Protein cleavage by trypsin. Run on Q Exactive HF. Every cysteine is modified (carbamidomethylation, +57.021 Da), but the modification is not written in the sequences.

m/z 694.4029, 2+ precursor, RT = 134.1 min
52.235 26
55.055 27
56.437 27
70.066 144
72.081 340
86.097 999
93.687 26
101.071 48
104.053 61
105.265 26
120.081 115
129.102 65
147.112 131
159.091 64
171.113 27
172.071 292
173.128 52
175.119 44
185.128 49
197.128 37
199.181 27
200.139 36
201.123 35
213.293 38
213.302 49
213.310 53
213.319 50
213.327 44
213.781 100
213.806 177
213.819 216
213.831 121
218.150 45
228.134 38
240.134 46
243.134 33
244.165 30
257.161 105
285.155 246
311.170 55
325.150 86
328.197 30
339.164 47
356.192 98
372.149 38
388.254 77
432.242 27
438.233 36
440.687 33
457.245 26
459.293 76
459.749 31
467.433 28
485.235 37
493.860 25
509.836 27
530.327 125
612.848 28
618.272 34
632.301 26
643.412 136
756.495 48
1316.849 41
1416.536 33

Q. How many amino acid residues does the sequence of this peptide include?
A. Residues: 14.

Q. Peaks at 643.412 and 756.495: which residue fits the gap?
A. The gap comes to 113.083. The residue that fits is leucine or isoleucine (L/I), residue mass 113.084.

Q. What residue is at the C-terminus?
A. K, lysine.

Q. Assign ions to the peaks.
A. 147.112 (y1) | 218.150 (y2) | 388.254 (y4) | 459.293 (y5) | 530.327 (y6) | 643.412 (y7) | 756.495 (y8) | 172.071 (b2) | 285.155 (b3) | 356.192 (b4) | 485.235 (b5) | 632.301 (b6) | 129.102 (y1-H2O) | 200.139 (y2-H2O) | 201.123 (y2-NH3) | 339.164 (b4-NH3) | 257.161 (a3) | 328.197 (a4) | 171.113 (internal-GL) | 185.128 (internal-IA) | 228.134 (internal-NI) | 86.097 (immonium L/I) | 120.081 (immonium F)

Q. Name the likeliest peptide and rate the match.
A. GNIAEFLLAAGLAK, 0.99

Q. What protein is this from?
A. Staphylococcal nuclease domain-containing protein 1 (CNAG_03742, J9VFU9), residues 314 to 327.

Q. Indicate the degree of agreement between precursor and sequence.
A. Calc. m/z 694.4008, error +3.0 ppm.